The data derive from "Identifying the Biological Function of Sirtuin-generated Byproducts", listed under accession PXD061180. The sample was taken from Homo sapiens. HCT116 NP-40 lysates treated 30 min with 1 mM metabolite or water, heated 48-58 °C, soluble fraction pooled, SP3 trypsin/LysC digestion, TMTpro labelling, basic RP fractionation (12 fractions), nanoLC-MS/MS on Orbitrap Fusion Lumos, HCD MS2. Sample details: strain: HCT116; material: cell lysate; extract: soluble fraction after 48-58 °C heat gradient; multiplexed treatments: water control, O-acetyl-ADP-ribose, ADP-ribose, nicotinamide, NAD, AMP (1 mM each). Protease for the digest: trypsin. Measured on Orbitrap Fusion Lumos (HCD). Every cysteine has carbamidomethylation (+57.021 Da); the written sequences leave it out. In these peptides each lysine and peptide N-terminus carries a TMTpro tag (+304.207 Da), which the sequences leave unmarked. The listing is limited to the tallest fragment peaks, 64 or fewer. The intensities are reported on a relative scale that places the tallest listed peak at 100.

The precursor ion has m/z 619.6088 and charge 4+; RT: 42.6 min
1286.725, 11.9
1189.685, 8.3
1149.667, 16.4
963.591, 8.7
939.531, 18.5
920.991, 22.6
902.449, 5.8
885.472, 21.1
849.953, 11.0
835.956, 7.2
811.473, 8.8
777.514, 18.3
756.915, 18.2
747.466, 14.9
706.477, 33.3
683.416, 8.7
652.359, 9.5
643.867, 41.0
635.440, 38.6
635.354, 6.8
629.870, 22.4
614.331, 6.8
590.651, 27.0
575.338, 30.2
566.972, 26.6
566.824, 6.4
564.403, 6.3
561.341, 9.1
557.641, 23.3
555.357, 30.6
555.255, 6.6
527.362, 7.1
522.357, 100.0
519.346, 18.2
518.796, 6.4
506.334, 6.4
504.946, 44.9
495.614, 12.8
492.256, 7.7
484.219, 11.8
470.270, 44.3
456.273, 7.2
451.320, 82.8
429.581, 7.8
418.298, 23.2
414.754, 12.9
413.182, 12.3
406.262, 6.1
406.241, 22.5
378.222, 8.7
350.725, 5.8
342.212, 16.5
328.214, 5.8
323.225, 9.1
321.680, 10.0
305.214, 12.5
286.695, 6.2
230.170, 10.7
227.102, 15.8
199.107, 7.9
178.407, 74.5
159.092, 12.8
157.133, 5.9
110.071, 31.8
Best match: LHQQQPLHPEWAALAK
Confidence: 0.99
Mass error: +0.7 ppm; Source protein: Methylmalonyl-CoA mutase, mitochondrial (MMUT, P22033); Protein positions: 33-48; Precursor neutral mass: 2474.406 Da; Residues whose order the peaks leave open: P9-E10
Peak identities: 522.357 -> y2; 451.320 -> y1; 504.946 -> b10 3+; 470.270 -> b5 2+; 643.867 -> b8 2+; 635.440 -> y3; 706.477 -> y4; 110.071 -> immonium H; 555.357 -> b2; 575.338 -> b7 2+; 590.651 -> b12 3+; 566.972 -> b11 3+; 418.298 -> b1; 920.991 -> b13 2+; 406.241 -> b4 2+; 885.472 -> b12 2+; 939.531 -> b5; 777.514 -> y5; 756.915 -> b10 2+; 342.212 -> b3 2+; 1149.667 -> b7; 227.102 -> int. PE; 159.092 -> immonium W; 305.214 -> intact tag; 413.182 -> int. PEW; 1286.725 -> b8; 484.219 -> int. PEWA; 849.953 -> b11 2+; 811.473 -> b4; 683.416 -> b3; 963.591 -> y6; 1189.685 -> y8; 199.107 -> int. PE-CO; 429.581 -> b8 3+; 527.362 -> a2; 614.331 -> b13 3+; 635.354 -> b8-NH3 2+; 555.255 -> int. PEWAA; 566.824 -> b7-NH3 2+; 518.796 -> b6 2+